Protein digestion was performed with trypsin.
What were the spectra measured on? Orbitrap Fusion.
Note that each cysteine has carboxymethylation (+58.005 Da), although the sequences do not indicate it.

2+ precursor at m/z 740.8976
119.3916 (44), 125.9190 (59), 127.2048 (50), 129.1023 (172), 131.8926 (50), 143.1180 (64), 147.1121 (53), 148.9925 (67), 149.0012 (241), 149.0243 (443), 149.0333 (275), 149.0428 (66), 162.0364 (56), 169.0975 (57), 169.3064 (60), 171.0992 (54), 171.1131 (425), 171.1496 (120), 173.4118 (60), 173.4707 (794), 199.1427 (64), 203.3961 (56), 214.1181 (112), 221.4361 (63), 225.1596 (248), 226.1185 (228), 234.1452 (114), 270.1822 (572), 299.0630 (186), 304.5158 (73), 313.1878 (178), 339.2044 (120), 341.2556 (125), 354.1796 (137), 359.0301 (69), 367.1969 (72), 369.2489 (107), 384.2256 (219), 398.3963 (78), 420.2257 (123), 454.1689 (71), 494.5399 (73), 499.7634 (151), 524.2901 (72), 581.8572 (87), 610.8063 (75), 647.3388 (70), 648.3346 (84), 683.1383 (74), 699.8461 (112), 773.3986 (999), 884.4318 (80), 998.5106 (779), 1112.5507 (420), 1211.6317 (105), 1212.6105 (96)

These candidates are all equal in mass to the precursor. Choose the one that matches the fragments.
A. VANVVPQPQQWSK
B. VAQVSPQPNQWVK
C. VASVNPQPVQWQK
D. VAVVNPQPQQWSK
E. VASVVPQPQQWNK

Candidate D, VAVVNPQPQQWSK. Ion types: b and y; matched: 8 for A, 2 for B, 2 for C, 11 for D and 2 for E.

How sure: 0.99
Assigned peaks:
147.1121 y1
234.1452 y2
420.2257 y3
773.3986 y6
998.5106 y8
499.7634 y8++
1112.5507 y9
1211.6317 y10
171.1131 b2
270.1822 b3
369.2489 b4
129.1023 y1-H2O
884.4318 y7-NH3
647.3388 y11-NH3++
143.1180 a2
341.2556 a4
171.1496 internal VV-CO
199.1427 internal VV
214.1181 internal VN
226.1185 internal PQ
313.1878 internal VVN
354.1796 internal QPQ
384.2256 internal AVVN